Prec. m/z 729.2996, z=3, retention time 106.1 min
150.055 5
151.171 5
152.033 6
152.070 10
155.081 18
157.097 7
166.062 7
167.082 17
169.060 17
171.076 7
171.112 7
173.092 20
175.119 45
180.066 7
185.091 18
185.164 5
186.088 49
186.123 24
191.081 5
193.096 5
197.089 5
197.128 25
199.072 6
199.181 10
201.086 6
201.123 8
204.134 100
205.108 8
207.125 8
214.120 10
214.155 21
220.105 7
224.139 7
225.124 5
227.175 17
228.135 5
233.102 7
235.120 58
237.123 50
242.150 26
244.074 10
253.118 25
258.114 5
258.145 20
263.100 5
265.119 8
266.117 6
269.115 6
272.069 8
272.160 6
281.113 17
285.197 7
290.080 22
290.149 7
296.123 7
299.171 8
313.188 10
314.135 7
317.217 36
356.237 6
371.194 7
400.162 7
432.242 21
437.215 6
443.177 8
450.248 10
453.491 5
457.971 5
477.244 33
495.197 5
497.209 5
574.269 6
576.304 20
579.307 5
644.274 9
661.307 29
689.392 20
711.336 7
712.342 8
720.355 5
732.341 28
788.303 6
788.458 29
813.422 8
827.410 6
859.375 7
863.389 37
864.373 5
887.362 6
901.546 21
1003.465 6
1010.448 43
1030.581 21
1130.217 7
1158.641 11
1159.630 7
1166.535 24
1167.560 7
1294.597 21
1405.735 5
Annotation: 175.12 -> y1 | 1010.45 -> y8 | 863.39 -> y7 | 661.31 -> y5 | 732.34 -> y6 | 1166.54 -> y10 | 290.08 -> b2 | 1294.60 -> y12 | 644.27 -> y5-NH3 | 272.07 -> b2-H2O | 443.18 -> internal PSEE | 296.12 -> internal PSE-H2O | 400.16 -> internal HFD | 314.14 -> internal PSE | 290.15 -> y2 | 574.27 -> y4 | 437.22 -> y3 | 497.21 -> y8-NH3++ | 228.14 -> internal AGV
Hits:
* EC(+57.02)PSEEC(+57.02)GAGVFMASHFDR (high)
Modifications: carbamidomethylation on C2 and carbamidomethylation on C7 | Elemental formula: C90H132N26O32S3 | Share of listed intensity explained: 23% | Cleavages seen: 11 of 18 | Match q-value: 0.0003 | Protein: Ubiquitin-ribosomal protein eS31 fusion protein (RPS27A, H0Z9N6) | Location: 120-138
Probable co-eluting peptide: GQIQEIVLVGGSTR, 2+, precursor 728.91. Ions: 186.09 -> b2 | 299.17 -> b3 | 477.24 -> y5 | 689.39 -> y7 | 788.46 -> y8 | 901.55 -> y9 | 1030.58 -> y10 | 1158.64 -> y11

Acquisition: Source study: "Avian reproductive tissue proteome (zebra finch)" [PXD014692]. Source organism: Taeniopygia guttata. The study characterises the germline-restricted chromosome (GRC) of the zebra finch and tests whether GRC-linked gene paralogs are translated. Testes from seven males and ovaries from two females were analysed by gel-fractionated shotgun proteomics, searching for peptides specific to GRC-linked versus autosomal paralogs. Conditions of this sample: run type: fraction series; extract: RIPA buffer protein extract, SDS-PAGE in-gel tryptic digest. Protease used: trypsin. Measured on Q Exactive (HCD).